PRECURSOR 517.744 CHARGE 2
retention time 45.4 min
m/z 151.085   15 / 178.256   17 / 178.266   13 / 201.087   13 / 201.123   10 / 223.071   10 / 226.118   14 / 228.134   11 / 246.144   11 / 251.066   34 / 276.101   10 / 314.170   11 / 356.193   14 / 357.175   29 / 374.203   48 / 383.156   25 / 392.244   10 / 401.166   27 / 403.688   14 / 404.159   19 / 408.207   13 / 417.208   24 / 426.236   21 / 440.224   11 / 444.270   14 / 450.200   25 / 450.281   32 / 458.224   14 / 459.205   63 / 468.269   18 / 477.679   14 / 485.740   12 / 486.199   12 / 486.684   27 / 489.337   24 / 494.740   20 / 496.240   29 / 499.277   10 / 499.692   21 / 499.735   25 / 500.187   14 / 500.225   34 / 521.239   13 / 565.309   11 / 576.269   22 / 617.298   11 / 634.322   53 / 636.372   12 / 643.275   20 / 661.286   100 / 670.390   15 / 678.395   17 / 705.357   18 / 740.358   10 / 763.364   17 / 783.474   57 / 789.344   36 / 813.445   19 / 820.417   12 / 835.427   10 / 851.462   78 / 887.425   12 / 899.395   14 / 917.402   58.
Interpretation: EAAELM(ox)QQV, probability 0.99
PTMs: oxidation on M6
Chemical formula: C42H71N11O17S
Share of listed intensity explained: 40%
Organism: Homo sapiens
Neutral mass: 1033.473 Da
Assignments: 201.087 (b2), 228.134 (y2-18), 246.144 (y2), 314.170 (int(AEL)), 356.193 (y3-18), 357.175 (y3-17), 374.203 (y3), 383.156 (b4-18), 401.166 (b4), 404.159 (int(M(ox)QQ)), 496.240 (b5-18), 521.239 (y4), 617.298 (y5-17), 634.322 (y5), 643.275 (b6-18), 661.286 (b6), 763.364 (y6), 789.344 (b7), 887.425 (y8-18), 899.395 (b8-18), 917.402 (b8)

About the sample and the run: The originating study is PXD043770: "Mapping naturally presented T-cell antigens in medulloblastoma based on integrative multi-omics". organism=Homo sapiens. Conditions of this sample: material: brain tumor tissue; clinical group: medulloblastoma; extract: HLA class I immunoprecipitation (W6/32). Was there a digestion step? No, the peptides were measured without protease treatment. Which instrument and fragmentation? Orbitrap Fusion Lumos and CID.